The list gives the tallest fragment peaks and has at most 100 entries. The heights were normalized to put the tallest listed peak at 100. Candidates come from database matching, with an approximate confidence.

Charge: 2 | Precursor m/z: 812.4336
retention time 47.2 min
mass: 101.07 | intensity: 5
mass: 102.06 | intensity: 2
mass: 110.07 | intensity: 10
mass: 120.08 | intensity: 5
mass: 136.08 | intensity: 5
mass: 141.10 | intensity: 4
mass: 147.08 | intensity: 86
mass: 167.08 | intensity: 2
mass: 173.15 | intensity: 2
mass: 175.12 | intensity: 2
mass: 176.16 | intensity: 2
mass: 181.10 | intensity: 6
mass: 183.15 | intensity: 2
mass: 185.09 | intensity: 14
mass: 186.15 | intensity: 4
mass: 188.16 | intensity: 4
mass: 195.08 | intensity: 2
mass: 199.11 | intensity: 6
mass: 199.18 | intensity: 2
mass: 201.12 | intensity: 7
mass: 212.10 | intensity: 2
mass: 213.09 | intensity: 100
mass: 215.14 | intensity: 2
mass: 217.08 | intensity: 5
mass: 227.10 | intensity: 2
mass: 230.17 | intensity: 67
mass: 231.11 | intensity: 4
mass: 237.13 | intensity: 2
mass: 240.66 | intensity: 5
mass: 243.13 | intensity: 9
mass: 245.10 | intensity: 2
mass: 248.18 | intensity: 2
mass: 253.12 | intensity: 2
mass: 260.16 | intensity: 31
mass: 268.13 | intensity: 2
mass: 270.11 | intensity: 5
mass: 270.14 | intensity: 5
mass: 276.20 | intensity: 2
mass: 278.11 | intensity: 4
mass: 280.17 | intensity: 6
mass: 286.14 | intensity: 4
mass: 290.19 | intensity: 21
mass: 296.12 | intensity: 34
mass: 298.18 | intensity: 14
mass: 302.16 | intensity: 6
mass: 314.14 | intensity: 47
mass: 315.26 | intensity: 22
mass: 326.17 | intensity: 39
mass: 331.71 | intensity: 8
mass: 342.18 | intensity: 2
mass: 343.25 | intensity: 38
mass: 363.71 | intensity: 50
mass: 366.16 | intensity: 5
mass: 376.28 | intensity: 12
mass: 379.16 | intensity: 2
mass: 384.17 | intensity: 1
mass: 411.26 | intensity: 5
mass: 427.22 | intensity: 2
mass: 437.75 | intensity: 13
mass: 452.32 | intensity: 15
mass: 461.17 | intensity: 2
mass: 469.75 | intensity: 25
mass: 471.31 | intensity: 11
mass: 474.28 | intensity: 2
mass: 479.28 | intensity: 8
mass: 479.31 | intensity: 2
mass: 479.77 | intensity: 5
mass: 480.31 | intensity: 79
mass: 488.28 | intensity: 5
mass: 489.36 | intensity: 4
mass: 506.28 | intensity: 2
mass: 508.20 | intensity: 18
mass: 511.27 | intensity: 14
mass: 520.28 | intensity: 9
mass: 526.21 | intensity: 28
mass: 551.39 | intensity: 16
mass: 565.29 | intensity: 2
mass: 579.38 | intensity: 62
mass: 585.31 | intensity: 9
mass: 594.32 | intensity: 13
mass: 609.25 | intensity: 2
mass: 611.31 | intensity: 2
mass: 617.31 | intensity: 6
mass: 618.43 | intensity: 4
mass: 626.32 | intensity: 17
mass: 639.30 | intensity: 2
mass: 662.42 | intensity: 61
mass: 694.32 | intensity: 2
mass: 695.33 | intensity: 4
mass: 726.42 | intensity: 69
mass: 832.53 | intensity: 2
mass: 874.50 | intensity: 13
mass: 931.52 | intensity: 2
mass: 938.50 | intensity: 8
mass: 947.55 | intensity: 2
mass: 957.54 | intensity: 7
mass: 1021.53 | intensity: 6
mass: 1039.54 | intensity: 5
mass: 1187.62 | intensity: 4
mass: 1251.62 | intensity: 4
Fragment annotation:
147.08: y(1)+
260.16: y(2)+
488.28: y(4)+
343.25: b(1)+
480.31: b(2)+
579.38: b(3)+
726.42: b(4)+
938.50: b(6)+
469.75: b(6)++
1039.54: b(7)+
520.28: b(7)++
1251.62: b(9)+
626.32: b(9)++
243.13: y(2)-NH3+
662.42: b(4)-CH4SO+
874.50: b(6)-CH4SO+
1021.53: b(7)-H2O+
511.27: b(7)-H2O++
1187.62: b(9)-CH4SO+
617.31: b(9)-H2O++
315.26: a(1)+
452.32: a(2)+
551.39: a(3)+
181.10: int(TP-H2O)
185.09: int(PD-CO)
199.11: int(TP)
213.09: int(PD)
217.08: int(DT)
237.13: int(HV)
245.10: int(M[+15.9949]P)
296.12: int(PDT-H2O)
314.14: int(PDT)
326.17: int(PDI)
384.17: int(HVM[+15.9949])
427.22: int(TPDI)
461.17: int(M[+15.9949]PDT)
526.21: int(PDTPD)
639.30: int(PDTPDI)
101.07: imm Q
110.07: imm H
230.17: whole tag
Assignment: [+229.1629]-IHVM[+15.9949]PDTPDILQ, confident, 99%
Mods: a TMT 6/10/11-plex tag on the N-terminus and oxidation on M4 | Chemical formula: C69[13C]4H119N16[15N]O22S | Explained intensity: 75% | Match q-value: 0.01 | Source protein: Nebulin (Neb, A0A571BF58) | Protein's organism: Mus musculus | Neutral mass: 1622.853 Da | Termini: one end was not made by the enzyme | Residues whose order the peaks leave open: P5-D6

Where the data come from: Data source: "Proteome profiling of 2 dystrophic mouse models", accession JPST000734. Taxon: Mus musculus. Recorded for this sample: strain: C57BL/6 background; material: tibialis anterior muscle; health: mixed: healthy and Duchenne muscular dystrophy models; time: 80 weeks of age; multiplexed genotypes: wild type, mdx, mdx52 (3 mice each); fraction: IEF fraction 28. Peptides were produced with trypsin as the protease. Setup: Q Exactive, HCD.